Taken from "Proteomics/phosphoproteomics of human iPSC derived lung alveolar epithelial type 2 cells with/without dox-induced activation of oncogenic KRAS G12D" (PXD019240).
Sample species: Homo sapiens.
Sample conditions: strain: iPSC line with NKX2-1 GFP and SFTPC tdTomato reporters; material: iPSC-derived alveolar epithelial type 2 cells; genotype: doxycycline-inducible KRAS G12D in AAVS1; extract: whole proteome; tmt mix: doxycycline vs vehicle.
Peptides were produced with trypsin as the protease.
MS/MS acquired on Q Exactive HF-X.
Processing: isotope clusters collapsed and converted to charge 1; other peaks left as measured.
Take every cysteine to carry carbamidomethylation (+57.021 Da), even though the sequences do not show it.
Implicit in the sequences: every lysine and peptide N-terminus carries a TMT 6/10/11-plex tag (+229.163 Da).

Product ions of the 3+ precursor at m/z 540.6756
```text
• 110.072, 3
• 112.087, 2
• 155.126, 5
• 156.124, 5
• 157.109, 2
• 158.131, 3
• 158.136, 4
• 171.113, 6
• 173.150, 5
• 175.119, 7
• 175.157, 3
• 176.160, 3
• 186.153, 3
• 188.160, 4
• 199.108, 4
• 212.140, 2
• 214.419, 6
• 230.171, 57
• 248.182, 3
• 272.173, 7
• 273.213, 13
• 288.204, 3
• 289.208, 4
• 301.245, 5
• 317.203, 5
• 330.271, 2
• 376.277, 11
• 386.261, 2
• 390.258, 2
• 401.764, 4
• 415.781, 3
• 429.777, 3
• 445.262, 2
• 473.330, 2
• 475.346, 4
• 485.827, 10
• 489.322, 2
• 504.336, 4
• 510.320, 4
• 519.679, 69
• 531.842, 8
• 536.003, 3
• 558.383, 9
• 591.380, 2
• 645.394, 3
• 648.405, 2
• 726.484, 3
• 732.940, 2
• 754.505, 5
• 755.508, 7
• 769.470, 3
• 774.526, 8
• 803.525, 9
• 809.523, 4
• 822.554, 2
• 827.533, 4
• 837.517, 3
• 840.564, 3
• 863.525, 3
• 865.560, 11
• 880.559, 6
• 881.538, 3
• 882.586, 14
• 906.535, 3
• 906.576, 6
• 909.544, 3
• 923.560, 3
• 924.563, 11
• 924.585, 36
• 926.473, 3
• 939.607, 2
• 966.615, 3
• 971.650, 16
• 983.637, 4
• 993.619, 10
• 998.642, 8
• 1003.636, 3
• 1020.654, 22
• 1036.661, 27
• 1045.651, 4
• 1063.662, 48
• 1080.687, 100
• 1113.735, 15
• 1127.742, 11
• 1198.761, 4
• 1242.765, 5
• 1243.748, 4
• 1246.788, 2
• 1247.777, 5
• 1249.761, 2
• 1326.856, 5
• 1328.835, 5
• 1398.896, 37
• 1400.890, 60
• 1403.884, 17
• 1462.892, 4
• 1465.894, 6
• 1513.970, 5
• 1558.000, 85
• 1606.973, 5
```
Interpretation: SQKPVM(ox)VK (confidence 90%)
Modified residues: oxidation on M6; Formula: C64[13C]12H133N14[15N]3O18S; Monoisotopic mass: 1619.0049 Da; Mass error: +0.1 ppm; Intensity explained: 12%; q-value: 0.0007; Taxon: Homo sapiens; Precursor neutral mass: 1619.005 Da; Stretches of unproven order: P4-V5
Matched peaks: 230.171: tag ion, 289.208: a1, 317.203: b1, 376.277: y1, 401.764: b3++, 445.262: b2, 475.346: y2, 558.383: y3-CH4SO, 754.505: y5-CH4SO, 774.526: a3, 998.642: b5